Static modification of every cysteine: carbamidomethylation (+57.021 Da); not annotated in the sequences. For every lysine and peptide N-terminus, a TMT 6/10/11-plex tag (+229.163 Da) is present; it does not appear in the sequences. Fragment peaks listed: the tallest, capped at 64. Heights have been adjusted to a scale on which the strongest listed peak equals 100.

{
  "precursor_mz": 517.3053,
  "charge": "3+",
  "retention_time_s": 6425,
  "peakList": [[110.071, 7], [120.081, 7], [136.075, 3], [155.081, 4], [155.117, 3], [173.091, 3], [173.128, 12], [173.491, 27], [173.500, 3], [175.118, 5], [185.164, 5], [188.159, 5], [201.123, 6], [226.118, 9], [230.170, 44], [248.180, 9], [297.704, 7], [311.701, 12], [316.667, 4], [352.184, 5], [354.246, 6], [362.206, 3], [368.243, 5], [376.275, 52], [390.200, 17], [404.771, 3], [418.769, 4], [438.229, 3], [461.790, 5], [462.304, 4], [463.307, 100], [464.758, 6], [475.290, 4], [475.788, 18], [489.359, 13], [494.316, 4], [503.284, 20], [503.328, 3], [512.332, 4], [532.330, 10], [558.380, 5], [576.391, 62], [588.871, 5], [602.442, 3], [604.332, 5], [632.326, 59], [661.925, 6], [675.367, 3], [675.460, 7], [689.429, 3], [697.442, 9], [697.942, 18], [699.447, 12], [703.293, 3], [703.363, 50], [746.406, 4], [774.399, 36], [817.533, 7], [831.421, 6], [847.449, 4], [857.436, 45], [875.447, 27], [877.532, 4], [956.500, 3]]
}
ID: CLEAATVLSK (secure, 99%)
Elemental formula: C62[13C]8H122N14[15N]2O20S
Mass error: -0.7 ppm
Matched intensity: 68%
Cleavages seen: 9 of 9
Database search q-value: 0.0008
Protein match: Pyruvate dehydrogenase E1 component subunit beta (PDHB, A0A8D1B2N4)
Protein positions: 250-259
Taxon: Sus scrofa
Precursor neutral mass: 1548.894 Da
Peptide ends: one end was not made by the enzyme
Labelled peaks: 155.08: AT-H2O internal, 173.09: AT internal, 173.13: TV-CO internal, 201.12: TV internal, 230.17: intact tag, 362.21: a1, 376.28: y1, 390.20: b1, 463.31: y2, 475.29: a2, 503.28: b2, 558.38: y3-H2O, 576.39: y3, 604.33: a3, 632.33: b3, 675.37: a4, 675.46: y4, 703.36: b4, 746.41: a5, 774.40: b5, 847.45: a6, 857.44: b6-H2O, 875.45: b6, 956.50: b7-H2O

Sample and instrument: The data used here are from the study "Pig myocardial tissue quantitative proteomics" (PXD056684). Sampled organism(s): Sus scrofa domesticus. Conditions of this sample: strain: Large White; material: myocardial tissue. The protein sample was treated with trypsin for digestion. These are HCD spectra acquired on Orbitrap Fusion.